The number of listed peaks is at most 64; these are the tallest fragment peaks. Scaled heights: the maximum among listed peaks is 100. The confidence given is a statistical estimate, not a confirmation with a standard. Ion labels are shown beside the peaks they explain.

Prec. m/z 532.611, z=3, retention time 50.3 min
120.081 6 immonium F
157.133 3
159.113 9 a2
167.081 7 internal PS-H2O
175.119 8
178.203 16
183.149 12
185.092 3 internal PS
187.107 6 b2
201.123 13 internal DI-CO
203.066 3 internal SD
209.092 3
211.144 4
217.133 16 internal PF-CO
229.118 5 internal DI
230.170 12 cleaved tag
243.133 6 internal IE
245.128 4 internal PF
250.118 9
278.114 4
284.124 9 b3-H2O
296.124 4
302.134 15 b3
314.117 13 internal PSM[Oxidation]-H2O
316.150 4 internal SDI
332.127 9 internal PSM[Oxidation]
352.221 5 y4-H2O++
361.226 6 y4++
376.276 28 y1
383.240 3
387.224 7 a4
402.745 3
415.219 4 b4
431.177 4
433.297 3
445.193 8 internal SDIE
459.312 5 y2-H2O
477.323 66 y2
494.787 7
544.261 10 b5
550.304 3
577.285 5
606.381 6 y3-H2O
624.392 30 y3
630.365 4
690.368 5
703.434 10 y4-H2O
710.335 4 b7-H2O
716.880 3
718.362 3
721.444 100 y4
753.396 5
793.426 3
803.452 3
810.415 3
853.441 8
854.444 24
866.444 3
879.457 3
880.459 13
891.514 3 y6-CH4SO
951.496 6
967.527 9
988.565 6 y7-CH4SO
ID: VSDIEPSM[Oxidation]PFTK[TMT6plex] - 0.98
Elemental formula: C68[13C]4H115N14[15N]O23S | Calculated mass: 1594.8116 Da | Share of listed intensity explained: 70% | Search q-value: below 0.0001 | Protein match: Presequence protease, mitochondrial (Pitrm1, Q8K411) | Protein positions: 562-573 | Species: Mus musculus

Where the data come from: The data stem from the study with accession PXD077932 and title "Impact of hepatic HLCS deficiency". Species of origin: Mus musculus. Experimental condition: run type: fraction series; material: liver; genotype: Hlcs floxed; time: 24 h fasted; tmt mix: eGFP-injected control and iCre-injected Hlcs liver knockout; fraction: 20. The sample was digested using trypsin. Mass spectrometer: Orbitrap Fusion Lumos. Fragmentation method: HCD.